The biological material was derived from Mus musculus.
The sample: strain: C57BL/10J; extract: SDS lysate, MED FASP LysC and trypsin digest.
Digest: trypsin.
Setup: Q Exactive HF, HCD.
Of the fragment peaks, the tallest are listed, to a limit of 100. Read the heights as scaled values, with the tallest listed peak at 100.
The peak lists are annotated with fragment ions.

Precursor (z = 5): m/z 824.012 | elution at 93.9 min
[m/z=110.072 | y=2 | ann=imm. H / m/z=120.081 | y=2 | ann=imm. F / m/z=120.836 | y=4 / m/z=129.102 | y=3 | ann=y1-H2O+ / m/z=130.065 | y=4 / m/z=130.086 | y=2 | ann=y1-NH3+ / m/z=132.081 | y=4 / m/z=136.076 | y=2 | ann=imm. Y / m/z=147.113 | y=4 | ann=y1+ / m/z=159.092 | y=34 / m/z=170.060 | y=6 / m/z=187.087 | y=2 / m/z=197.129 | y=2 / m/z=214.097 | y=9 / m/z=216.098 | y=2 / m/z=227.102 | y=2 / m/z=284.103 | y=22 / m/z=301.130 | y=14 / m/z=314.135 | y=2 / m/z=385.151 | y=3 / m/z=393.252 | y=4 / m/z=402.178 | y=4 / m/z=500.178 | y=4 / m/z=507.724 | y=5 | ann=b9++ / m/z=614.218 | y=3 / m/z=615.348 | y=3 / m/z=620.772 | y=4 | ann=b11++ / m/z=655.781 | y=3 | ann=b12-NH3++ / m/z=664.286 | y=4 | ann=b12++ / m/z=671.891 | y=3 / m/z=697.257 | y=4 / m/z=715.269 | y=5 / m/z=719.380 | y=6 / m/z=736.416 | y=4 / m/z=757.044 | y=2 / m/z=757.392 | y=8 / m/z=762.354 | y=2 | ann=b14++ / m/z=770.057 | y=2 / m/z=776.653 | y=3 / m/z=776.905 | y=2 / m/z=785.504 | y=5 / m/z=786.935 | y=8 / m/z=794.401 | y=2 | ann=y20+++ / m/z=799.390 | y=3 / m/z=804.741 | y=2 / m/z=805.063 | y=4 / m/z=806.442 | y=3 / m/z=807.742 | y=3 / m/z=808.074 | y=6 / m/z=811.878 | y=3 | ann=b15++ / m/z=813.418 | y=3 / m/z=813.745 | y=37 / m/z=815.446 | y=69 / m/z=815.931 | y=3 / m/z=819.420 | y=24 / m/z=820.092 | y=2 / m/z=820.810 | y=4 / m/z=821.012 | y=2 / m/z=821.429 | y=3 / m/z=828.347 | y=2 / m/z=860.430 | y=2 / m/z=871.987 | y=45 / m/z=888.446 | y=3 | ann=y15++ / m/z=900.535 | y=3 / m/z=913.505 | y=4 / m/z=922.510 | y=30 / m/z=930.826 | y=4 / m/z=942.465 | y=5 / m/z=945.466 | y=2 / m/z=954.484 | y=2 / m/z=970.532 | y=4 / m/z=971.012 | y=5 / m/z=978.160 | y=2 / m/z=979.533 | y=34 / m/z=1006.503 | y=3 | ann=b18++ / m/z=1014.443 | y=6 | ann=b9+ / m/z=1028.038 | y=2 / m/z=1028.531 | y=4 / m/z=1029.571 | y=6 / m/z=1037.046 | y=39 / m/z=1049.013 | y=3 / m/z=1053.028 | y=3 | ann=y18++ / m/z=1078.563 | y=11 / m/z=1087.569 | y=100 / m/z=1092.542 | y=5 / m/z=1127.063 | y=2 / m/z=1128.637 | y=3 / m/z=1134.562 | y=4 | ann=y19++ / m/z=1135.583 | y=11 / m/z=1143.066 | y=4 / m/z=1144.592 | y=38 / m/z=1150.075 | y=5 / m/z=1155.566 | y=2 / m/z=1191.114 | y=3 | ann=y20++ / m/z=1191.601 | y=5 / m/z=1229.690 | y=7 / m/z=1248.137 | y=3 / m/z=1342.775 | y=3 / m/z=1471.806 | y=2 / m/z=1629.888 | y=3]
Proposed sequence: GDHRYPSSNPESPVVILYSEIGHEEFSNIHHQLISK
Chance of being right: 90%
Modified residues: none
Molecular formula: C183H275N51O58
Calculated monoisotopic mass: 4115.0137 Da
Share of listed intensity explained: 7%
Cleavages seen: 10 of 35
Protein: UDP-glucose:glycoprotein glucosyltransferase 1 (Uggt1, Q6P5E4)
Species: Mus musculus
Order not fixed by the main ion series: G1-N9, P10-E11, P13-V14, S19-I21, G22-S35